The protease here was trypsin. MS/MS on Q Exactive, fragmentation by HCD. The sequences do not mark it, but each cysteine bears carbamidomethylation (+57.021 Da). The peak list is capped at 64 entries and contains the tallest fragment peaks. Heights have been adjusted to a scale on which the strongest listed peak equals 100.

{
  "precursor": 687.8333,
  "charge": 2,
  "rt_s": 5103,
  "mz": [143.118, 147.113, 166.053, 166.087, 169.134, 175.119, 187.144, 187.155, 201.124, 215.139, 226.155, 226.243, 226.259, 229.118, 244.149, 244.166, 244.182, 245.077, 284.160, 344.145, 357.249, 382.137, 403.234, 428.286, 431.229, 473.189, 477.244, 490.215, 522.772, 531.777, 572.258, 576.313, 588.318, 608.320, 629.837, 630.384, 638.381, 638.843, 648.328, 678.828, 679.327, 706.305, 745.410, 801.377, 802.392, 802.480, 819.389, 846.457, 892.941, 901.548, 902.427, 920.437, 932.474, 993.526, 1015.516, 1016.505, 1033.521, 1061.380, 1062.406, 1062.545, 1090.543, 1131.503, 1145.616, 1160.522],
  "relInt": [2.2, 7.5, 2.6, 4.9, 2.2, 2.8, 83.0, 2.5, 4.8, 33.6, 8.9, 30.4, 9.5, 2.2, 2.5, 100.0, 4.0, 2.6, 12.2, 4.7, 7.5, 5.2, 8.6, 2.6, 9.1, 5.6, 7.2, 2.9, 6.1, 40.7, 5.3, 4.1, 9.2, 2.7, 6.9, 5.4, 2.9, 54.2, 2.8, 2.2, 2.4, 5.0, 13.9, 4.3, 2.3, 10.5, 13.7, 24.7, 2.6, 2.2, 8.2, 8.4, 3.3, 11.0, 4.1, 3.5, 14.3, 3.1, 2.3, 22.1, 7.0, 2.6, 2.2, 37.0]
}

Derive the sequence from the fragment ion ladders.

Neutral mass 1373.652 Da (precursor m/z 687.8333, 2+).

y series (read from the C-terminus; start 19.018, water plus a proton):
y1 147.113: +128.095 = K
y2 244.166: +97.053 = P
y3 357.249: +113.083 = L/I
y4 428.286: +71.037 = A
y6 630.384: +202.098 = maybe T + T
y7 745.410: +115.026 = D
y8 846.457: +101.047 = T
y9 993.526: +147.069 = F
y10 1160.522: +166.996 = S(+79.97)
From the final y ion to the whole peptide (MH+): 214.14 = a gap, perhaps L/I + T

b ladder as read from the N-terminus, with a proton (1.007) as the base:
b2 215.139: +214.132 = a gap, perhaps L/I + T
b3 382.137: +166.998 = S(+79.97)
b 1131.503: +749.366 = a gap of unknown composition
(MH+ - H2O) less the final b ion: 225.15 = a gap, perhaps K + P

These steps get as far as (214.132 Da)S(+79.97)FTD(202.098 Da)ALPK, leaving the gaps open. Each L may be isoleucine.

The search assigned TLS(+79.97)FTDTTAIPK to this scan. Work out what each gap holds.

TL weighs 214.132, for the gap of 214.132.
TT weighs 202.095, for the gap of 202.098.
The peptide's calculated mass is 1373.648 Da.

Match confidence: very strong, 99%
Annotated peaks:
147.11: y1
244.17: y2
357.25: y3
428.29: y4
630.38: y6
745.41: y7
846.46: y8
993.53: y9
1160.52: y10
215.14: b2
382.14: b3
1131.50: b10
226.16: y2-H2O
1062.55: y10-H3PO4
531.78: y10-H3PO4++
572.26: y10-NH3++
588.32: y11-H3PO4++
284.16: b3-H3PO4
431.23: b4-H3PO4
920.44: b9-H3PO4
1033.52: b10-H3PO4
187.14: a2
638.84: p-H3PO4++
678.83: p-H2O++
679.33: p-H2O++ M+1